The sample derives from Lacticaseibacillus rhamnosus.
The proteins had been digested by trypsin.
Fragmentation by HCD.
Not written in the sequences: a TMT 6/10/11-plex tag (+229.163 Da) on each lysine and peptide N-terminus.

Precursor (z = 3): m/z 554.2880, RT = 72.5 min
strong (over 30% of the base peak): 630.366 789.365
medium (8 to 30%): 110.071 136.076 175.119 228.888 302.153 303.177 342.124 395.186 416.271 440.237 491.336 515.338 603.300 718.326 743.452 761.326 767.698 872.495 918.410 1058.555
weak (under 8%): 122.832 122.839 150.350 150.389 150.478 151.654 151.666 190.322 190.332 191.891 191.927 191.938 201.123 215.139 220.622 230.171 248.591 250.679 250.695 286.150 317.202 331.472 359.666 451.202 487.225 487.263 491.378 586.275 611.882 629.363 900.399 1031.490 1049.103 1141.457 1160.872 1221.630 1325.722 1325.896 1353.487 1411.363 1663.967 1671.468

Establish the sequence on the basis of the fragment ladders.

Since the precursor at m/z 554.2880 has charge 3+, its neutral mass is 1659.842 Da.

y-ion series, C-terminus onward, starting at 19.018 (water plus a proton):
y1 175.119: +156.101 = R
y2 303.177: +128.058 = Q
y3 440.237: +137.060 = H
y4 603.300: +163.063 = Y
y5 718.326: +115.026 = D
y6 789.365: +71.039 = A
y7 918.410: +129.045 = E
y8 1031.490: +113.080 = L/I
Taking the last y ion from MH+ leaves 629.36 = a gap (residues unknown)

b series, read from the N-terminus, beginning at a proton (1.007):
b1 317.202: +316.195 = S with the terminal +229.16
b2 416.271: +99.069 = V
b3 515.338: +99.067 = V
b4 630.366: +115.028 = D
b5 743.452: +113.086 = L/I
b6 872.495: +129.043 = E
b ion 1058.555: +186.060 = maybe W, or A + D, or E + G; order not shown
b ion 1221.630: +163.075 = Y
Last b ion to MH+ minus water: 421.21 = a gap (residues unknown)

matched_peptide = SVVDLEADYHQR; calculated_mass = 1659.842 Da. Note that the steps do not separate L from I.

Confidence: confident
Fragment assignments: 110.071 = H immonium; 136.076 = Y immonium; 175.119 = y1; 220.622 = y3²⁺; 230.171 = tag ion; 286.150 = y2-NH3; 302.153 = y4²⁺; 303.177 = y2; 317.202 = b1; 359.666 = y5²⁺; 395.186 = y6²⁺; 416.271 = b2; 440.237 = y3; 515.338 = b3; 586.275 = y4-NH3; 603.300 = y4; 630.366 = b4; 718.326 = y5; 743.452 = b5; 789.365 = y6; 872.495 = b6; 900.399 = y7-H2O; 918.410 = y7; 1031.490 = y8; 1058.555 = b8; 1221.630 = b9